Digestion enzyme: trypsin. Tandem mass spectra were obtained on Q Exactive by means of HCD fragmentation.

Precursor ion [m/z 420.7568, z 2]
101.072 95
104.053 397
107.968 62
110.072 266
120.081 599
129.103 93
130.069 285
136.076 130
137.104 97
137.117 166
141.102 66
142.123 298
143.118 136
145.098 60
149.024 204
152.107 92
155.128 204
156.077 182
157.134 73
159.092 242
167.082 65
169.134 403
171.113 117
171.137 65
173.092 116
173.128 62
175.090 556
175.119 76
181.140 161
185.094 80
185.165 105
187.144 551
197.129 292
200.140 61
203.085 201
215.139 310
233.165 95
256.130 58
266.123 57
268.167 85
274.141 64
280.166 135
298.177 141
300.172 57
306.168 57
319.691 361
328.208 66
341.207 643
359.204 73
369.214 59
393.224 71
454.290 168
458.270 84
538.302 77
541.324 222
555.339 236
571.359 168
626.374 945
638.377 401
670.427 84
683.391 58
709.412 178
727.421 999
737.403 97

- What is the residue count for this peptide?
  Its length is 7 residues.

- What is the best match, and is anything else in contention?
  {"LTATIWK(+8)": "confident, 99%"}

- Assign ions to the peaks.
  y1 (155.13) | y2 (341.21) | y3 (454.29) | y4 (555.34) | y5 (626.37) | y6 (727.42) | b2 (215.14) | y1-H2O (137.12) | y6-H2O (709.41) | b2-H2O (197.13) | b3-H2O (268.17) | b4-H2O (369.21) | a2 (187.14) | int. TAT-H2O (256.13) | int. TAT (274.14) | immonium W (159.09)

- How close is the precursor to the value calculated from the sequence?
  Since the calculated m/z is 420.7571, the error works out to -0.7 ppm.